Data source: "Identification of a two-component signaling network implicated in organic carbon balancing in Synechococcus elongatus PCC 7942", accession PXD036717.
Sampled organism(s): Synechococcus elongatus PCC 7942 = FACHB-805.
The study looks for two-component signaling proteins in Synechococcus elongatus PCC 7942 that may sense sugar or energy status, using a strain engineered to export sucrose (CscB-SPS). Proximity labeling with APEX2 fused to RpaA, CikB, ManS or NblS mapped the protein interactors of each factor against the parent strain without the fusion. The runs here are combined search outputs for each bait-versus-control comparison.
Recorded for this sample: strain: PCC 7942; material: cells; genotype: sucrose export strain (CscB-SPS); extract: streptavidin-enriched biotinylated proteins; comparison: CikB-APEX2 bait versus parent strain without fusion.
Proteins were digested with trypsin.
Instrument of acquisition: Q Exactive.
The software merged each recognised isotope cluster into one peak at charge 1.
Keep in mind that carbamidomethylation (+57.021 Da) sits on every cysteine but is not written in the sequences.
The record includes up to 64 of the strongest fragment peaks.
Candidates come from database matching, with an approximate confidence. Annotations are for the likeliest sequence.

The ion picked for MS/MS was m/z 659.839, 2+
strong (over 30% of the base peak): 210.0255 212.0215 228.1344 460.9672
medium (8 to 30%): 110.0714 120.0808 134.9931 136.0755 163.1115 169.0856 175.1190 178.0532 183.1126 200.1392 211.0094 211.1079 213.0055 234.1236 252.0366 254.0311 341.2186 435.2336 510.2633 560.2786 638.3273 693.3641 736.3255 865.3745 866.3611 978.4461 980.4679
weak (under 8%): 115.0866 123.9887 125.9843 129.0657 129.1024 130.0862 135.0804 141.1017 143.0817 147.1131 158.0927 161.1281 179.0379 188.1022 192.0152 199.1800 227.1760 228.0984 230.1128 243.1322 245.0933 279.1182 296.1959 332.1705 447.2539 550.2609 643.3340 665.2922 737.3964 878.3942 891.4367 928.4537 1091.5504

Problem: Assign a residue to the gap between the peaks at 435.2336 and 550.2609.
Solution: Observed difference: 115.0273. Matching residue: aspartate (D). Residue mass: 115.0269.

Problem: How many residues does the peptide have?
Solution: Its length is 11 residues.

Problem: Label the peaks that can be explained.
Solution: {"y1 +R": 175.1190, "y3 +YP": 435.2336, "y4 +D": 550.2609, "y5 +D": 665.2922, "y6 +A": 736.3255, "y7 +E": 865.3745, "y8 +L": 978.4461, "y9 +I": 1091.5504, "b2 +LN": 228.1344, "b3 +I": 341.2186, "y1-NH3": 158.0927, "b2-NH3": 211.1079, "a2": 200.1392, "immonium Y": 136.0755}

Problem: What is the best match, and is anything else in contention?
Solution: LNILEADDYPR [0.90]

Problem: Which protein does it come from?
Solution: Cysteine--tRNA ligase (cysS, Q31MM7), residues 104 to 114.